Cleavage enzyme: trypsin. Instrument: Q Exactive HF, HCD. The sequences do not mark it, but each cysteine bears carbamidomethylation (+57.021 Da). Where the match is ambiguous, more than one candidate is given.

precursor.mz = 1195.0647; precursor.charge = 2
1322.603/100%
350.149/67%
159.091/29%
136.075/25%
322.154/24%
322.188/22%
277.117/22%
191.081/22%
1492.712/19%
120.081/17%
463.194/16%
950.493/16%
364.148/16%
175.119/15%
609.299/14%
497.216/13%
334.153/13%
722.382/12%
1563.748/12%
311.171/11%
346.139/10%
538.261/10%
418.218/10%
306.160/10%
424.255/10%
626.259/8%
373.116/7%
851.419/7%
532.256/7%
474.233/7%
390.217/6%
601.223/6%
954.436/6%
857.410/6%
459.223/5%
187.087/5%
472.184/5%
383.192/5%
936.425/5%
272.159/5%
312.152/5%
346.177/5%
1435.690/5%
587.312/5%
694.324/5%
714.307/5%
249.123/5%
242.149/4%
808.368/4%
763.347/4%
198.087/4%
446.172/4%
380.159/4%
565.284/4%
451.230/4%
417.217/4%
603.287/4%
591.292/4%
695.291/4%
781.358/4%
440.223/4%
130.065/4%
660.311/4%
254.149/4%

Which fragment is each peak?
120.081 is imm(F), 136.075 is imm(Y), 159.091 is imm(W), 175.119 is y1, 242.149 is int(LAG), 249.123 is int(FE-CO), 254.149 is int(SLA-H2O), 272.159 is int(SLA), 277.117 is int(FE), 306.160 is int(WF-CO), 322.154 is a2, 322.188 is y2, 334.153 is int(WF), 346.139 is int(FES-H2O), 350.149 is b2, 364.148 is int(FES), 373.116 is int(PCD), 451.230 is y3, 463.194 is int(WFE), 472.184 is int(PCDV), 497.216 is b3, 538.261 is y4, 591.292 is y5-H2O, 609.299 is y5, 626.259 is b4, 714.307 is int(PCDVEI), 722.382 is y6, 808.368 is b6-H2O, 851.419 is y7, 936.425 is b8-H2O, 950.493 is y8, 954.436 is b8, 1322.603 is y11, 1435.690 is y12, 1492.712 is y13, 1563.748 is y14

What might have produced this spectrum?
1. YWFESLAGIPCDVEIASEFR | 99%

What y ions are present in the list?
y1, y2, y3, y4, y5, y6, y7, y8, y11, y12, y13 and y14.

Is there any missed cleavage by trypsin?
The peptide contains none.